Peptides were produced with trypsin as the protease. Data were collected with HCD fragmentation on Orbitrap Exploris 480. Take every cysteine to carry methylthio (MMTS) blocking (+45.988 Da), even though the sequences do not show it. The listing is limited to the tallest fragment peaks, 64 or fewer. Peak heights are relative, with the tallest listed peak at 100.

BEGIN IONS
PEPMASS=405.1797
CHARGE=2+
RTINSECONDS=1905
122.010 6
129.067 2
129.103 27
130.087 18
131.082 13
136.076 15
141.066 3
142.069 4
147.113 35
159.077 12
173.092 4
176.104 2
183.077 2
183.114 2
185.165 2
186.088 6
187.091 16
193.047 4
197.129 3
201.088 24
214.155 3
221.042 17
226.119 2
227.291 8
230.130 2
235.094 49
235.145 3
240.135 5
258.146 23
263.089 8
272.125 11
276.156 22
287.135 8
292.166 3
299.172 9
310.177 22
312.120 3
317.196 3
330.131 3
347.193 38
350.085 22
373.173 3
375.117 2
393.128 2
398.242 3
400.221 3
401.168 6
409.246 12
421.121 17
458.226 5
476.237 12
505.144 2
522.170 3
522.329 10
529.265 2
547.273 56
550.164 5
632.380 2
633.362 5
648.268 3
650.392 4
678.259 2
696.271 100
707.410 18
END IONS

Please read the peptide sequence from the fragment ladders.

The precursor m/z of 405.1797 at charge 2+ translates to a neutral mass of 808.345 Da.

With water plus a proton (19.018) as the starting point, the y ladder from the C-terminus reads:
y1 147.113: +128.095 = K
y2 276.156: +129.043 = E
y3 347.193: +71.037 = A
y4 476.237: +129.044 = E
y5 547.273: +71.036 = A
y6 696.271: +148.998 = C(+45.99)
Between the last y ion and the whole peptide (MH+): 113.08 = L/I

The matching peptide is ICAEAEK; 808.346 Da is its calculated mass. Telling L from I takes more than these masses.

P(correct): 99%
Annotated peaks: 147.113 [y1], 276.156 [y2], 347.193 [y3], 476.237 [y4], 547.273 [y5], 696.271 [y6], 263.089 [b2], 129.103 [y1-18], 130.087 [y1-17], 258.146 [y2-18], 458.226 [y4-18], 529.265 [y5-18], 678.259 [y6-18], 235.094 [a2], 173.092 [int(AE-28)], 183.077 [int(AE-18)], 193.047 [int(CA-28)], 201.088 [int(AE)], 221.042 [int(CA)], 272.125 [int(AEA)], 312.120 [int(EAE-18)], 330.131 [int(EAE)], 350.085 [int(CAE)], 401.168 [int(AEAE)], 421.121 [int(CAEA)]